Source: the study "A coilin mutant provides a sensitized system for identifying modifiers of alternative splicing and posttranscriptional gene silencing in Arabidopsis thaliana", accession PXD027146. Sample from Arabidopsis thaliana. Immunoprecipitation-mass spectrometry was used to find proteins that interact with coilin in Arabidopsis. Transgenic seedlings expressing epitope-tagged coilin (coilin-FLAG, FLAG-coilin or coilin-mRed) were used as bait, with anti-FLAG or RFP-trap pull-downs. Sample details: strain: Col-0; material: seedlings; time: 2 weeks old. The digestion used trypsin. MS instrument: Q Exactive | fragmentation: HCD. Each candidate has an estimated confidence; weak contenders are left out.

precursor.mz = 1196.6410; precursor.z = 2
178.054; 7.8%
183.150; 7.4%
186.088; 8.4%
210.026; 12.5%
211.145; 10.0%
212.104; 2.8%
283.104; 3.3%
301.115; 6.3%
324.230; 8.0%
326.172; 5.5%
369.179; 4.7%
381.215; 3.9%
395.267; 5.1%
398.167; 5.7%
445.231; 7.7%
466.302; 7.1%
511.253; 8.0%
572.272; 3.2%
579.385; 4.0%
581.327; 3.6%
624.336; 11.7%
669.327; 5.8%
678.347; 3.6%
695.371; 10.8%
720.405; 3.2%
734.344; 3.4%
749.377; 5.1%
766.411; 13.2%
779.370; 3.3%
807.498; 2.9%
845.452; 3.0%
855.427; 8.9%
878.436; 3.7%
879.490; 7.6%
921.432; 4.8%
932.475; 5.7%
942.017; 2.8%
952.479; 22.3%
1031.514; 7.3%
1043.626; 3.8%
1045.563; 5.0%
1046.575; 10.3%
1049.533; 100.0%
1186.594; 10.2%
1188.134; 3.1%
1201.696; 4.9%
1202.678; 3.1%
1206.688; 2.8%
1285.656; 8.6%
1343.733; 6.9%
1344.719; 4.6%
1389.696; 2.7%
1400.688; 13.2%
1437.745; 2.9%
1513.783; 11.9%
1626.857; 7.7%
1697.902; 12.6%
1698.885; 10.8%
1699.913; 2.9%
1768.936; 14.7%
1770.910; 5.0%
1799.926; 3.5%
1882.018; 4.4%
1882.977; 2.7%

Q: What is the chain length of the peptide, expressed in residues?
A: 22 residues.

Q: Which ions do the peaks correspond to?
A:
- y3 +SFK, 381.215
- y7, 855.427
- y8 +P, 952.479
- y9 +P, 1049.533
- y10 +H, 1186.594
- y11 +V, 1285.656
- y12 +D, 1400.688
- y13 +I, 1513.783
- y14 +L, 1626.857
- y15 +A, 1697.902
- y16 +A, 1768.936
- y17 +L, 1882.018
- y19^2 +PL, 1046.575
- b2 +NA, 186.088
- b3 +D, 301.115
- b4 +P, 398.167
- b5 +L, 511.253
- b6 +L, 624.336
- b7 +A, 695.371
- b8 +A, 766.411
- b9 +L, 879.490
- b12 +IDV, 1206.688
- b13 +H, 1343.733
- b18^2, 942.017
- y9-18, 1031.514
- b3-18, 283.104
- b7-17, 678.347
- b8-17, 749.377
- internal-PL-28, 183.150
- internal-PL, 211.145
- internal-PLL, 324.230
- internal-DPL, 326.172
- internal-PLLA, 395.267
- internal-PLLAA, 466.302
- internal-PPTFE, 572.272
- internal-PLLAAL, 579.385
- internal-PPPTFE, 669.327

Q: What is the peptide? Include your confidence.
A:
1. NADPLLAALIDVHPPPTFESFK	90%

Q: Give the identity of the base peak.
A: The signal at m/z 1049.533 corresponds to y9, namely the last 9 residues (PPPTFESFK), charge 1+.

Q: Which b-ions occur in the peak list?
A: b2, b3, b4, b5, b6, b7, b8, b9, b12, b13 and b18.

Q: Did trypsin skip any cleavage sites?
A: Count: 0.

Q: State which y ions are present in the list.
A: y3, y7, y8, y9, y10, y11, y12, y13, y14, y15, y16, y17 and y19.